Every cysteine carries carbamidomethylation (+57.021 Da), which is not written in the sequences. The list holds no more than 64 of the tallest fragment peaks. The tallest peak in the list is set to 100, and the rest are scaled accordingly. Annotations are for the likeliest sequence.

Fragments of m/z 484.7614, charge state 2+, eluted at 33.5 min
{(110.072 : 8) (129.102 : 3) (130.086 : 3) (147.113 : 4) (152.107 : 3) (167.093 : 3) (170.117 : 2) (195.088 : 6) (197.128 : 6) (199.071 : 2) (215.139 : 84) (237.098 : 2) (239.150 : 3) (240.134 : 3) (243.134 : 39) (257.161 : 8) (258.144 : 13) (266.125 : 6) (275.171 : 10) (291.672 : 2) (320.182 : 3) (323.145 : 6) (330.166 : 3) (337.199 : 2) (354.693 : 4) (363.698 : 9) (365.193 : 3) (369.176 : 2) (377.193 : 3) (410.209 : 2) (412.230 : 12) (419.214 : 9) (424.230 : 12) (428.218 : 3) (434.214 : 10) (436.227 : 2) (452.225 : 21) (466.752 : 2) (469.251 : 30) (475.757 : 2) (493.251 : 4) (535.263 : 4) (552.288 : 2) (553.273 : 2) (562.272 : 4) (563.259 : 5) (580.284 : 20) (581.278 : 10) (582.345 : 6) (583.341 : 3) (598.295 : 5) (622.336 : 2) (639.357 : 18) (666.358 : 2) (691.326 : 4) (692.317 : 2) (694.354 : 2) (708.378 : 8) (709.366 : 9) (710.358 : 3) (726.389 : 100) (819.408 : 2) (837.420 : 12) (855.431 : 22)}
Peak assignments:
m/z 147.11: y1 +K
m/z 275.17: y2 +Q
m/z 412.23: y3 +H
m/z 469.25: y4 +G
m/z 291.67: y5²⁺ +L
m/z 639.36: y6 +G
m/z 320.18: y6²⁺
m/z 726.39: y7 +S
m/z 363.70: y7²⁺
m/z 855.43: y8 +E
m/z 428.22: y8²⁺
m/z 243.13: b2 +LE
m/z 330.17: b3 +S
m/z 694.35: b7
m/z 129.10: y1-H2O
m/z 130.09: y1-NH3
m/z 257.16: y2-H2O
m/z 258.14: y2-NH3
m/z 452.23: y4-NH3
m/z 622.34: y6-NH3
m/z 708.38: y7-H2O
m/z 709.37: y7-NH3
m/z 354.69: y7-H2O²⁺
m/z 837.42: y8-H2O
m/z 419.21: y8-H2O²⁺
m/z 369.18: b4-H2O
m/z 215.14: a2
m/z 666.36: a7
m/z 475.76: prec-H2O²⁺
m/z 167.09: internal GH-CO
m/z 195.09: internal GH
m/z 266.13: internal HQ
m/z 323.15: internal GHQ
m/z 365.19: internal GLGH
m/z 436.23: internal LGHQ
m/z 110.07: immonium H
Best candidate: LESGLGHQK
Posterior probability: 0.99
Other contenders: nothing close
Formula: C41H69N13O14 | Monoisotopic mass: 967.5087 Da | Mass error: -0.5 ppm | Cleavages seen: 8 of 8 | Taxon: Homo sapiens | Neutral mass: 967.508 Da | Order not fixed by the main ion series: none

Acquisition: The sample analysed here came from Homo sapiens. Fragmentation technique: HCD.